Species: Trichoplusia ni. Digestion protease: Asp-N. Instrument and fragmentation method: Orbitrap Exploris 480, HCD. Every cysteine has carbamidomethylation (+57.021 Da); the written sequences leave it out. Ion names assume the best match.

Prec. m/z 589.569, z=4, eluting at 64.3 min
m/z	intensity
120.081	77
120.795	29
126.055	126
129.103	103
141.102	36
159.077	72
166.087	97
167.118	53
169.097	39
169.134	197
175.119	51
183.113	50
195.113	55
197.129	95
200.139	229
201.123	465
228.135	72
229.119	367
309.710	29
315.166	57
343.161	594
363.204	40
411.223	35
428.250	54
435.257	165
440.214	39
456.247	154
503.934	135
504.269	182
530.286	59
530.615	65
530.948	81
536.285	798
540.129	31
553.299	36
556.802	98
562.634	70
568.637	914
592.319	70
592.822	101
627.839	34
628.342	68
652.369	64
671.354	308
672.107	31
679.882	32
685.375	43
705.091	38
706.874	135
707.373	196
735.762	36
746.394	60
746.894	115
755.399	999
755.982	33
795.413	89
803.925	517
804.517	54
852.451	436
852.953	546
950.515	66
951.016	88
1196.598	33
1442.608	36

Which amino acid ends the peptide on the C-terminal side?
Arginine, R.

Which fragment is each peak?
y1 +R: 175.119
y7^2: 435.257
y9^2 +NE: 556.802
y10^2 +A: 592.319
y11^2 +A: 627.839
y12^2 +S: 671.354
y13^2 +A: 706.874
y14^2 +P: 755.399
y14^3: 503.934
y15^2 +P: 803.925
y15^3: 536.285
y16^2 +P: 852.451
y16^3: 568.637
y18^2 +PV: 950.515
b2 +DL: 229.119
b3 +N: 343.161
b4 +I: 456.247
b5 +P: 553.299
b6 +V: 652.369
y14-18^2: 746.394
y15-17^2: 795.413
a2: 201.123
a3: 315.166
a4: 428.250
internal-PA-28: 141.102
internal-AS: 159.077
internal-PP-28: 167.118
internal-PA: 169.097
internal-PV-28: 169.134
internal-PP: 195.113
internal-PV: 197.129
internal-AK: 200.139
internal-LN: 228.135
internal-PPPA: 363.204
y14^3 M+1: 504.269
y10^2 M+1: 592.822
y13^2 M+1: 707.373
y16^2 M+1: 852.953
y18^2 M+1: 951.016

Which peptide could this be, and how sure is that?
DLNIPVPPPASAANEPNAKRQR 99%

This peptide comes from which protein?
Proteasome activator complex subunit 3 isoform X1 (LOC113498463, A0A7E5W0X8), residues 60 to 81.

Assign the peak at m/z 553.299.
mz=553.299; ion=b5; description=the first 5 residues (DLNIP), charge 1+

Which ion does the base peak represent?
What appears at m/z 755.399 is y14^2, namely the last 14 residues (PASAANEPNAKRQR), charge 2+.

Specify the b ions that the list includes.
b2, b3, b4, b5 and b6.